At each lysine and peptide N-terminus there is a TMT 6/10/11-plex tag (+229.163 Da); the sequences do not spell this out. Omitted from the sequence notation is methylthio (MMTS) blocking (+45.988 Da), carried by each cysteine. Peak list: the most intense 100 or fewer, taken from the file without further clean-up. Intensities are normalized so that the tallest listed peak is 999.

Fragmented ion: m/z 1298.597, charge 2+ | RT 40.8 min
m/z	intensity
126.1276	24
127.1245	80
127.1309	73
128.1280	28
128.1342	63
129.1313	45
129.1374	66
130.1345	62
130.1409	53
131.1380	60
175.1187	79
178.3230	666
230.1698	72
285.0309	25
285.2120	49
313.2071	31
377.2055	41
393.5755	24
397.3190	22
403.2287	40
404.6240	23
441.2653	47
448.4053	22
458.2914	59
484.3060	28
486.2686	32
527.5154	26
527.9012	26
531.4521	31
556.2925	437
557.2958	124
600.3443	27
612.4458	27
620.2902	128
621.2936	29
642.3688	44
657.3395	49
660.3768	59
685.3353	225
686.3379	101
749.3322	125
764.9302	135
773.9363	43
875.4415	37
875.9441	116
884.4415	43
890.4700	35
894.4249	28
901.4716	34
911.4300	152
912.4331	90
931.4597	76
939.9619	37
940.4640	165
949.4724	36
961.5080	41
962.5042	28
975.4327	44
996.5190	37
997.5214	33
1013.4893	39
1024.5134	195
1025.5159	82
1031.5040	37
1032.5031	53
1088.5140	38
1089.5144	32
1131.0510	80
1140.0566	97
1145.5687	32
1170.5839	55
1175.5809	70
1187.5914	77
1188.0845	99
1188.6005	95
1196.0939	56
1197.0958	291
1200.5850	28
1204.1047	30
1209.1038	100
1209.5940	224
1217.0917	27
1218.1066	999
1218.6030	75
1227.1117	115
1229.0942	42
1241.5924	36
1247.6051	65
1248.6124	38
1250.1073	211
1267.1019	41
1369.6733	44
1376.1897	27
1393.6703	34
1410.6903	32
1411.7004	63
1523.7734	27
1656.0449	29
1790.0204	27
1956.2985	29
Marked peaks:
  126.1276 reporter
  127.1245 reporter
  127.1309 reporter
  128.1280 reporter
  128.1342 reporter
  129.1313 reporter
  129.1374 reporter
  130.1345 reporter
  130.1409 reporter
  131.1380 reporter
  175.1187 y(1)
  230.1698 tag ion
  377.2055 b(1)
  403.2287 y(3)
  441.2653 b(2)-CH4SO
  556.2925 b(3)-CH4SO
  557.2958 b(3)-CH4SO 13C
  620.2902 b(3)
  621.2936 b(3) 13C
  642.3688 y(5)-H2O
  660.3768 y(5)
  685.3353 b(4)-CH4SO
  686.3379 b(4)-CH4SO 13C
  749.3322 b(4)
  875.4415 y(16)-H3PO4(2+)
  890.4700 y(7)
  911.4300 b(6)-CH4SO
  912.4331 b(6)-CH4SO 13C
  939.9619 y(17)-H3PO4(2+)
  961.5080 y(8)
  962.5042 y(8) 13C
  975.4327 b(6)
  1024.5134 b(7)-CH4SO
  1025.5159 b(7)-CH4SO 13C
  1088.5140 b(7)
  1089.5144 b(7) 13C
  1170.5839 y(10)-NH3
  1187.5914 y(10)
  1188.6005 y(10) 13C
  1410.6903 y(13)-H3PO4
  1523.7734 y(14)-H3PO4
Ranking:
* M(+15.99)QDEPELPGS(+79.97)PEATETRVER | highly likely
Formula: C101[13C]4H172N28[15N]O43PS; Intensity explained: 39%; Backbone bonds with an ion: 11 of 19; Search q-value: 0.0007; Precursor neutral mass: 2595.179 Da; Residues whose order the peaks leave open: Q2-D3, P5-E6, P8-S10, P11-E12, T14-E15, T16-R17, V18-E19

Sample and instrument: The biological source of the sample is Mus musculus. Conditions of this sample: strain: C57BL/6J; material: quadriceps muscle; extract: TiO2 phosphopeptide enrichment (acetyl-lysine flow-through); sex: male; mixed groups: young, aged, aged + Corylin, pooled reference. Digestion was done with trypsin. The instrument used was Orbitrap Fusion Lumos.